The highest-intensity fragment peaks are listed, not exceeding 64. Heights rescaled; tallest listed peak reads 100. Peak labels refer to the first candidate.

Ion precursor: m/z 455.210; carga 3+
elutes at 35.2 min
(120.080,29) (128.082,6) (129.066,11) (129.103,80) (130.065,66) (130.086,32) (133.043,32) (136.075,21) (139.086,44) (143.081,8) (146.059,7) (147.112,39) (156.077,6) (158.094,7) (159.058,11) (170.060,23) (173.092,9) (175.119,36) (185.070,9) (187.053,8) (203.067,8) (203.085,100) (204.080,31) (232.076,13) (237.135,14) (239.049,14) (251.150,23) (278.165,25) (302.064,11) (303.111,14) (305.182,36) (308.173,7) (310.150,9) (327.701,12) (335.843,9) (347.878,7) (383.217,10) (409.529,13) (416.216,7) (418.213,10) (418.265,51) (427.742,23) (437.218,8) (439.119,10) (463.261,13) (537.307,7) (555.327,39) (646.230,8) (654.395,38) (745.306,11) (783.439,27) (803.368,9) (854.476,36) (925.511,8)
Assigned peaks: 129.10 y1-H2O, 130.09 y1-NH3, 133.04 imm C(cam), 147.11 y1, 278.17 y5++, 303.11 int C[Carbamidomethyl]AA, 305.18 y3, 308.17 int HLG, 327.70 y6++, 383.22 y7-H2O++, 418.27 y4, 427.74 y8++, 437.22 int AEVH, 439.12 b3, 463.26 y9++, 537.31 y5-H2O, 555.33 y5, 646.23 b6-CH4SO, 654.40 y6, 745.31 b7-CH4SO, 783.44 y7, 854.48 y8, 925.51 y9
Assignment: M[Oxidation]MC[Carbamidomethyl]AAEVHLGTK (prob. 75%); alternatively MM[Oxidation]C[Carbamidomethyl]AAEVHLGTK (prob. 25%)
Precursor neutral mass: 1362.608 Da

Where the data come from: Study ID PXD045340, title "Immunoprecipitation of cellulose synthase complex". Sample: Arabidopsis thaliana. Sample details: material: seedlings; genotype: expressing LTi6b-GFP; treatment: control bait LTi6b-GFP; time: 10 days old; extract: GFP-Trap immunoprecipitation, on-bead trypsin digest. Cleavage enzyme: trypsin. The peptide ions were fragmented by HCD; the mass spectrometer was Q Exactive.